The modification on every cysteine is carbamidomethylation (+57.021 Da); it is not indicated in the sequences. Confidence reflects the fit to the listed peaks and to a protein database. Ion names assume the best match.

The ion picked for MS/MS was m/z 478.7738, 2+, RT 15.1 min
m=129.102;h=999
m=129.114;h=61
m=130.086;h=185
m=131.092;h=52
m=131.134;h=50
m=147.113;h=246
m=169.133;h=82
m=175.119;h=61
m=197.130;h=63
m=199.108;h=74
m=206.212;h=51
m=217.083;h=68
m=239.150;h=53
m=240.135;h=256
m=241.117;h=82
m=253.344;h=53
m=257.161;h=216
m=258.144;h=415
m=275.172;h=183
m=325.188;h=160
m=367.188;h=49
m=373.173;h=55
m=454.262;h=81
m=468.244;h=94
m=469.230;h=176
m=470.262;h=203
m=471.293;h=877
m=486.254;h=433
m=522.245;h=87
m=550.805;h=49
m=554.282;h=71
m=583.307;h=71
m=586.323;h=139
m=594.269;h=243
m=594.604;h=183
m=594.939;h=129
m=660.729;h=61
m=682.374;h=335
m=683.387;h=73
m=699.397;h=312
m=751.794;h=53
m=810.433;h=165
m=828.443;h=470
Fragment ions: 147.113 -> y1+ +K, 275.172 -> y2+ +Q, 471.293 -> y4+ +PV, 586.323 -> y5+ +D, 699.397 -> y6+ +L, 828.443 -> y7+ +E, 258.144 -> b2+ +KE, 486.254 -> b4+ +LD, 583.307 -> b5+ +P, 682.374 -> b6+ +V, 810.433 -> b7+ +Q, 129.102 -> y1-H2O+, 130.086 -> y1-NH3+, 257.161 -> y2-H2O+, 454.262 -> y4-NH3+, 240.135 -> b2-H2O+, 241.117 -> b2-NH3+, 468.244 -> b4-H2O+, 469.230 -> b4-NH3+, 470.262 -> precursor-NH3++, 169.133 -> int(PV-CO), 197.130 -> int(PV), 325.188 -> int(PVQ), 131.092 -> y1-NH3+ M+1
Rank 1: KELDPVQK
Est. probability: 99%
Precursor mass error: -0.8 ppm
Intensity explained: 81%
Cleavages seen: 7 of 7
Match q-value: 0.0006
Peptide ends: one end was not made by the enzyme
Order not fixed by the main ion series: none

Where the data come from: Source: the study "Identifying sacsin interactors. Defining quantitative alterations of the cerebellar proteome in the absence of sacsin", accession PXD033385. The study covers Homo sapiens and Mus musculus. Conditions of this sample: strain: C57BL/6; material: cerebellum; genotype: wild type; extract: whole tissue lysate (8 M urea); method: Orbitrap Exploris 480. The peptides result from digestion with trypsin. Note that fragmentation was by HCD.